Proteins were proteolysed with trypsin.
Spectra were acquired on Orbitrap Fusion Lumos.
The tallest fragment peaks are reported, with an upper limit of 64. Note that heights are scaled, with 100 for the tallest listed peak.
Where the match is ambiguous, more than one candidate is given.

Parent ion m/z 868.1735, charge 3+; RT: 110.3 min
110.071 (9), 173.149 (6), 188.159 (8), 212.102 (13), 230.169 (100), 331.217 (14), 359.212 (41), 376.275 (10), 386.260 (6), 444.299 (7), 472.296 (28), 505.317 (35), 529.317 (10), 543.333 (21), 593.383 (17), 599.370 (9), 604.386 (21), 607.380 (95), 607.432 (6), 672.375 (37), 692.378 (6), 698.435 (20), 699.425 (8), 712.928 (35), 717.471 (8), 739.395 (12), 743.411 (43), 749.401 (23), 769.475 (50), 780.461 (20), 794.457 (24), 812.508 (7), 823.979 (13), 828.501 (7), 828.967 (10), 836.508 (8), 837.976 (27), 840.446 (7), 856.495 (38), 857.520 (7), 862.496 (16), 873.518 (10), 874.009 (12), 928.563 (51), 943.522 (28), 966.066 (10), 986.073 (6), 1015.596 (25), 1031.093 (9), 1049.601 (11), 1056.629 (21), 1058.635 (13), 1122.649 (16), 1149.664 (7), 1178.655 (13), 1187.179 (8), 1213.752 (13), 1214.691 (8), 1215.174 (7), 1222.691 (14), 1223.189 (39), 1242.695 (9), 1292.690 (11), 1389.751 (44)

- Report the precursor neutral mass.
  2601.499 Da, which is the difference m/z − 1.00728 multiplied by 3.

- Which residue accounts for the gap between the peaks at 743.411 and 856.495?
  The distance between the peaks is 113.084, which fits the residue mass of leucine or isoleucine (L/I), 113.084.

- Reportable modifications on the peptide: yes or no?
  Yes, the peptide bears a TMT 6/10/11-plex tag on the N-terminus, a TMT 6/10/11-plex tag on K7 and a TMT 6/10/11-plex tag on K16.

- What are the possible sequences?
  [TMT6plex]-ELAEAIK[TMT6plex]PNYSPNIVK[TMT6plex]E, probability 99%

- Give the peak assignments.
  - 230.169: tag ion
- 607.380: b(7)++
- 928.563: y(6)
- 1389.751: y(10)
- 743.411: b(5)
- 359.212: b(1)
- 856.495: b(6)
- 672.375: b(4)
- 712.928: b(9)++
- 505.317: y(2)
- 472.296: b(2)
- 943.522: b(13)++
- 837.976: b(11)++
- 1015.596: y(7)
- 794.457: b(10)++
- 604.386: y(3)
- 543.333: b(3)
- 1122.649: y(16)++
- 862.496: p-NH3+++
- 331.217: a(1)
- 1213.752: b(7)
- 1178.655: y(8)
- 212.102: PN internal
- 874.009: y(11)++
- 1049.601: b(15)++
- 966.066: y(13)++
- 828.967: b(11)-H2O++
- 717.471: y(4)
- 444.299: a(2)
- 828.501: a(6)

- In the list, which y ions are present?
  y2, y3, y4, y6, y7, y8, y10, y11, y13 and y16.

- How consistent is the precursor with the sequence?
  Expected m/z 868.1735; deviation 0.0 ppm.